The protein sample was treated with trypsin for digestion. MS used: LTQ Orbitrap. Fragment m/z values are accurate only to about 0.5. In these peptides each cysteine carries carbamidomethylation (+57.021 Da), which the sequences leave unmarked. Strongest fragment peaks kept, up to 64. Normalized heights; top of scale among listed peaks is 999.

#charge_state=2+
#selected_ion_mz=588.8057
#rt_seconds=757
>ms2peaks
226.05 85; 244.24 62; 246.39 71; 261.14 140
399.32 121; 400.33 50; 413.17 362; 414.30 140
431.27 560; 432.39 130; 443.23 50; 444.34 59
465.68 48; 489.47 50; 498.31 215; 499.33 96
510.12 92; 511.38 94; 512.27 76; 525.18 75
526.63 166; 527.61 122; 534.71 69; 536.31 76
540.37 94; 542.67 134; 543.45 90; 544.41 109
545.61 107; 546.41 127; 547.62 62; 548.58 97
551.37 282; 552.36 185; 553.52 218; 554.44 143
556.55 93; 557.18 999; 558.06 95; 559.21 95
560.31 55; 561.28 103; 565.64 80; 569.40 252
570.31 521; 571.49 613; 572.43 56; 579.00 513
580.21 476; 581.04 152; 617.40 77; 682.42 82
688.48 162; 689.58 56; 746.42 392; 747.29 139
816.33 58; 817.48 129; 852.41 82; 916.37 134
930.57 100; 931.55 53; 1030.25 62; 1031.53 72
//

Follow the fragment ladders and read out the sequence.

The neutral mass calculated from the precursor m/z 588.8057 and charge 2+ is 1175.597 Da.

The y-ion series, read from the C-terminus, with a start of 19.018 (water plus a proton):
y2 261.14: +242.12 = possibly E + L/I, or K/Q + N
y4 431.27: +170.13 = possibly A + V, or G + L/I
y5 546.41: +115.14 = D
y6 617.40: +70.99 = A
y7 688.48: +71.08 = A
y8 816.33: +127.85 = K/Q
y9 930.57: +114.24 = N
MH+ - last y ion: 246.03 = possibly D + M, or F + V, or M(+15.99) + V

The b series goes from the N-terminus, and its starting value is a proton (1.007):
b? 489.47: +488.46 = a gap, left open
b? 746.42: +256.95 = possibly A + W, or C(+57.02) + P, or E + K/Q, or R + T
b? 817.48: +71.06 = A
b? 916.37: +98.89 = V
Spacing between the final b ion and MH+ minus water: 242.22 = possibly E + L/I, or K/Q + N

So far the sequence reads {246.03}N(K/Q)AADAV{242.12}, with masses in place of the unread parts.

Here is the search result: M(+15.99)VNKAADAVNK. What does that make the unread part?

M(+15.99)V accounts for the 246.03 gap (calc. 246.104).
NK accounts for the 242.12 gap (calc. 242.138).
The whole peptide comes to 1175.597 Da, against 1175.597 measured.

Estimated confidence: 0.99
Fragment annotation:
y2-NH3 244.24
y2 261.14
y4-H2O 413.17
y4-H2O 13C 414.30
y4 431.27
y4 13C 432.39
b4 489.47
y5 546.41
y6 617.40
y7 688.48
y7 13C 689.58
b7 746.42
b7 13C 747.29
y8 816.33
b8 817.48
b9 916.37
y9 930.57
y9 13C 931.55